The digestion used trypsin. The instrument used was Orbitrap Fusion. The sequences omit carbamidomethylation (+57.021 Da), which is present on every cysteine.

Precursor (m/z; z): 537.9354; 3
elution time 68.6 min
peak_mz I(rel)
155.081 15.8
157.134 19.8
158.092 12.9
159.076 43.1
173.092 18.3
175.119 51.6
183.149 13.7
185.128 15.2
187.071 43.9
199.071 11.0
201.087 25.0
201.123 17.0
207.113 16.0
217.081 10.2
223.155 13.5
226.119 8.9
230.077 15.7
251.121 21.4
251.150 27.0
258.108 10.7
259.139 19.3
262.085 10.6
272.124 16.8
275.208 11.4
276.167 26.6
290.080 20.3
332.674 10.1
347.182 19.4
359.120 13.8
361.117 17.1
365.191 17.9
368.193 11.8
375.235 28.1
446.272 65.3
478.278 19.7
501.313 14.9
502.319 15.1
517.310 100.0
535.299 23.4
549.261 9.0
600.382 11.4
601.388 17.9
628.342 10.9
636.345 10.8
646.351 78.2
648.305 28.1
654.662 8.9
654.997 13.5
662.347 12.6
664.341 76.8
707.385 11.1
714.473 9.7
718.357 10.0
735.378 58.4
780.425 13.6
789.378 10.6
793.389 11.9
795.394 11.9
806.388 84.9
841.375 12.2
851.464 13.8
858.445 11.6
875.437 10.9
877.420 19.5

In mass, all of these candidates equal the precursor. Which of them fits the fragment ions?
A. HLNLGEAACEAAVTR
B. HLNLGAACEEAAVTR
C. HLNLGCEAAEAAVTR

Answer: A (HLNLGEAACEAAVTR). Compare the matched b and y ions: 16 for A, 10 for B and 10 for C.

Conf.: almost certain, 99%
Fragment matches: 158.092 y1-NH3, 159.076 internal GE-CO, 173.092 internal EA-CO, 175.119 y1, 187.071 internal GE, 201.087 internal EA, 201.123 internal VT, 223.155 a2, 251.150 b2, 258.108 internal GEA, 259.139 y2-NH3, 262.085 internal CE-CO, 272.124 internal EAA, 276.167 y2, 290.080 internal CE, 332.674 b6++, 347.182 b3-H2O, 361.117 internal ACE, 365.191 b3, 368.193 b7++, 375.235 y3, 446.272 y4, 478.278 b4, 517.310 y5, 535.299 b5, 628.342 y6-H2O, 636.345 a6, 646.351 y6, 664.341 b6, 707.385 a7, 718.357 b7-NH3, 735.378 b7, 806.388 y7, 877.420 y8